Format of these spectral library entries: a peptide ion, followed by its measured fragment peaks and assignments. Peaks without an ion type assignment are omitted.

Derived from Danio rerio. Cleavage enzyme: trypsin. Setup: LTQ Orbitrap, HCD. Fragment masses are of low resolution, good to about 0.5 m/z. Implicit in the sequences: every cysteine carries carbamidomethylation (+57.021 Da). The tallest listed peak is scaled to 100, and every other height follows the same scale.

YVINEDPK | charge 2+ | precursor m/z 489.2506
244.1  100 "y2"
235.2  96 "a2"
715.3  75 "y6"
263.2  28 "b2"
602.2  21 "y5"
472.1  19 "b4-18"
814.4  16 "y7"
226.2  15 "y2-18"
129.1  14 "y1-18"
359.2  11 "y3"
147.1  8 "y1"
603.3  6 "y5 M+1"
815.5  5 "y7 M+1"
376.2  4 "b3"
585.3  3 "y5-17"
698.3  3 "y6-17"
734.3  3 "b6"
619.2  3 "b5"
Confidence in the match: 0.99